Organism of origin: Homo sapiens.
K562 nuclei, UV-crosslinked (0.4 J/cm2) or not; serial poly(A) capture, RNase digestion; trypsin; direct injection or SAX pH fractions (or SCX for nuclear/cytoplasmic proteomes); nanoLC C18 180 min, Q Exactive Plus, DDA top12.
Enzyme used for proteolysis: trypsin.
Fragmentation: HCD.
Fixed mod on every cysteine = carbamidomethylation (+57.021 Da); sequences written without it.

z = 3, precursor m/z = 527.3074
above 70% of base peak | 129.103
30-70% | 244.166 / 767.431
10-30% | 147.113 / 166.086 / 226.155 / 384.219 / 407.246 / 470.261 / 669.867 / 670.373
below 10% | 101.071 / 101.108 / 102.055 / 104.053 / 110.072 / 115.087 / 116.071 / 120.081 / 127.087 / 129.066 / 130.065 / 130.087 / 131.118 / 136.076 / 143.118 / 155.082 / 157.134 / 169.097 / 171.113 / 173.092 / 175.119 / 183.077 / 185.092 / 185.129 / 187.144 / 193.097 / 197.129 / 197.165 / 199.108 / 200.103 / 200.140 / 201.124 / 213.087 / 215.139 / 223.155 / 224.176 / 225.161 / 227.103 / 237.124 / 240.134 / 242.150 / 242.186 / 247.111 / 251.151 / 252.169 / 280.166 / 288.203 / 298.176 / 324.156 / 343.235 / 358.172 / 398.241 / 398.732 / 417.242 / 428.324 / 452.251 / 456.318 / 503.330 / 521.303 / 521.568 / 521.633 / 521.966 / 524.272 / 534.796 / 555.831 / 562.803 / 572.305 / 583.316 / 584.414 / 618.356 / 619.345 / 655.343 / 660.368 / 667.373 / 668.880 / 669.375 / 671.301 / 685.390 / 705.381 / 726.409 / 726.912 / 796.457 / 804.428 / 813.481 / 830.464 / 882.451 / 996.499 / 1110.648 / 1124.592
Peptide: KITIKNDPSLPEPK, confident
Modified residues: none; Calculated monoisotopic mass: 1578.8981 Da; Error: +1.4 ppm; Explained intensity: 74%; Backbone bonds with an ion: 11 of 13; Source protein: Asparagine--tRNA ligase, cytoplasmic (NARS1, O43776); Organism: Homo sapiens; Measured neutral mass: 1578.900 Da; Residues whose order the peaks leave open: S9-L10, P11-E12
Peak labels:
* 129.103 = y1-H2O
* 244.166 = y2
* 767.431 = y7
* 470.261 = y4
* 407.246 = b7++
* 384.219 = y7++
* 147.113 = y1
* 670.373 = y6
* 669.867 = y12++
* 226.155 = y2-H2O
* 398.732 = b7-NH3++
* 227.103 = internal-PE
* 726.912 = y13++ isotope
* 102.055 = Imm-E
* 242.186 = b2
* 187.144 = internal-IT-CO
* 521.966 = prec-NH3+++ isotope
* 726.409 = y13++
* 996.499 = y9
* 562.803 = y10++
* 130.087 = y1-NH3
* 813.481 = b7
* 521.633 = prec-NH3+++
* 456.318 = b4
* 215.139 = internal-IT
* 555.831 = b10++
* 199.108 = internal-PE-CO
* 882.451 = y8
* 201.124 = internal-SL
* 298.176 = internal-PSL
* 101.108 = a1
* 524.272 = internal-PSLPE
* 358.172 = internal-KND
* 343.235 = b3
* 1124.592 = y10
* 185.092 = internal-PS
* 584.414 = b5
* 619.345 = y11++
* 1110.648 = b10
* 280.166 = internal-PSL-H2O
* 197.129 = internal-IT-H2O
* 521.303 = prec-H2O+++
* 224.176 = b2-H2O
* 428.324 = a4
* 668.880 = b12++
* 324.156 = internal-PEP
* 213.087 = internal-DP
* 796.457 = b7-NH3
* 398.241 = b7-H2O++
* 660.368 = b12-NH3++
* 225.161 = b2-NH3
* 452.251 = y4-H2O